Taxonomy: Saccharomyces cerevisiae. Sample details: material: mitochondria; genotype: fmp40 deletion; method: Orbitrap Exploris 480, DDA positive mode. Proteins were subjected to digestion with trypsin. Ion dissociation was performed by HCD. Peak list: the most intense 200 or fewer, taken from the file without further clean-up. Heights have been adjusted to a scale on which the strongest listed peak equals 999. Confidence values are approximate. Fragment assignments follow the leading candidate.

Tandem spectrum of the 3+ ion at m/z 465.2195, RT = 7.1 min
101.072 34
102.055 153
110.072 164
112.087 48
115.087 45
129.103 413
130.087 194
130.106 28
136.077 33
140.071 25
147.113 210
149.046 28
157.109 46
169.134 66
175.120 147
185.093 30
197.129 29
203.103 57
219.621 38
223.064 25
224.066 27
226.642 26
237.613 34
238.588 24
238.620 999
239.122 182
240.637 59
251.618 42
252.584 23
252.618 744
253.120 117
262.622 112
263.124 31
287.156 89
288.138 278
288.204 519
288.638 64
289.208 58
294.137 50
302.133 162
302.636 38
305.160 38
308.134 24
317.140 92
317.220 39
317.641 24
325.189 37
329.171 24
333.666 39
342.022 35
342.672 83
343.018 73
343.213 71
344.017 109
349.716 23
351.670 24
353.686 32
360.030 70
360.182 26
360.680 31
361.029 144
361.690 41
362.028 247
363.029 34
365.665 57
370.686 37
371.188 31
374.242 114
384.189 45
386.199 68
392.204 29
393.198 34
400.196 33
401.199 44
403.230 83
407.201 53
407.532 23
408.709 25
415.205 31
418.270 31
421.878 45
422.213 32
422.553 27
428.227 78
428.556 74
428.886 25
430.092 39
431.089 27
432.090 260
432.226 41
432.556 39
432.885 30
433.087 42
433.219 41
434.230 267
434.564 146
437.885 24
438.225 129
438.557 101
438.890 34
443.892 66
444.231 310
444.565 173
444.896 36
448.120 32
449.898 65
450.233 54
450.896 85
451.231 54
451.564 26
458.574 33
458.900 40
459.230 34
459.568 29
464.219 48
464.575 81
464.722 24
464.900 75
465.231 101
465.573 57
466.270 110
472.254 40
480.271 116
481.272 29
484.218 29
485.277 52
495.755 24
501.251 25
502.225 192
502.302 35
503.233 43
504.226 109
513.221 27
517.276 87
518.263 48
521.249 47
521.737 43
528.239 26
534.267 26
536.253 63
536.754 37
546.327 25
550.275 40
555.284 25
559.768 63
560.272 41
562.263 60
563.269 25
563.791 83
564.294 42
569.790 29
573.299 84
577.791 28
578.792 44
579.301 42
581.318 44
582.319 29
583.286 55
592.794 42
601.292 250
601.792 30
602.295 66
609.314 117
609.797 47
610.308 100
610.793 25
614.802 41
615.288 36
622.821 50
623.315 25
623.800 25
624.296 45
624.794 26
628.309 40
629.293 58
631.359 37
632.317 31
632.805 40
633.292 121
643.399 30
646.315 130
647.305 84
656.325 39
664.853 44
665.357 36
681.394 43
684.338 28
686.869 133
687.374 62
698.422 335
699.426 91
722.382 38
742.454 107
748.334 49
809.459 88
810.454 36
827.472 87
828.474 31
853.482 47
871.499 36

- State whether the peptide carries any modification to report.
  Yes, oxidation on M6.

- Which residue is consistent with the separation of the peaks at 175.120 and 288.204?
  That is a gap of 113.084, so it matches leucine or isoleucine (L/I) (residue mass 113.084).

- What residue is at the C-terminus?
  Arginine [R].

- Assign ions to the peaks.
  102.055 -> immonium E | 112.087 -> immonium R-NH3 | 157.109 -> y1-H2O | 175.120 -> y1 | 203.103 -> a2 | 251.618 -> b4(2+) | 288.204 -> y2 | 289.208 -> y2 iso1 | 365.665 -> b6-H2O(2+) | 386.199 -> y3-NH3 | 403.230 -> y3 | 484.218 -> b4-H2O | 502.225 -> b4 | 504.226 -> y8(2+) | 517.276 -> y4 | 573.299 -> a5 | 583.286 -> b5-H2O | 601.292 -> b5 | 602.295 -> b5 iso1 | 628.309 -> y5-H2O | 629.293 -> y5-NH3 | 646.315 -> y5 | 748.334 -> b6

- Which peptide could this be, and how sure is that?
  TERDVM(ox)ENDIR
Confidence: very high, 99%

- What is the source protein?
  Tyrosine--tRNA ligase, mitochondrial (MSY1, P48527), residues 139 to 149.

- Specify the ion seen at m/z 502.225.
  The ion observed at m/z 502.225 is b4. It represents the first 4 residues (TERD), charge 1+.